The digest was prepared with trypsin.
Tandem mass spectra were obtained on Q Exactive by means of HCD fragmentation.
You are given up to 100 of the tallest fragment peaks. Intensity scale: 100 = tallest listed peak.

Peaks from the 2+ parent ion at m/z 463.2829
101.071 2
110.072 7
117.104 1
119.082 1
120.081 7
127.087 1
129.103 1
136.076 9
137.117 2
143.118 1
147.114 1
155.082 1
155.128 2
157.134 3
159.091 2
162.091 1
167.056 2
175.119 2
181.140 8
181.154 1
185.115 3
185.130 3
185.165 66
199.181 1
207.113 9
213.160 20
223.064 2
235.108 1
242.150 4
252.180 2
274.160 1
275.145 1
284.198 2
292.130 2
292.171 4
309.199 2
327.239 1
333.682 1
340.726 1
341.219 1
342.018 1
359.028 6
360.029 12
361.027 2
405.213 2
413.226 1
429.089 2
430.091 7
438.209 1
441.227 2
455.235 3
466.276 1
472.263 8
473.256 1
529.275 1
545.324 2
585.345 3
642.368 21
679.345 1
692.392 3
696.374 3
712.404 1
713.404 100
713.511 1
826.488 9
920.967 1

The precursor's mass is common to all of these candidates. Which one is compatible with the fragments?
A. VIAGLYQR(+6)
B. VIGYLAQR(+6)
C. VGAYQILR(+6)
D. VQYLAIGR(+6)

Which one? A, VIAGLYQR(+6). Matched fragment ions of the b and y series: 10 for A, 5 for B, 2 for C and 2 for D.

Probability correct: 99%
Fragment ions:
101.071	Q immonium
136.076	Y immonium
157.134	int IA-28
181.140	y1
185.130	int IA
185.165	a2
213.160	b2
242.150	int IAG
284.198	b3
292.130	int YQ
292.171	y2-17
309.199	y2
341.219	b4
405.213	int LYQ
455.235	y3-17
472.263	y3
585.345	y4
642.368	y5
696.374	y6-17
713.404	y6
826.488	y7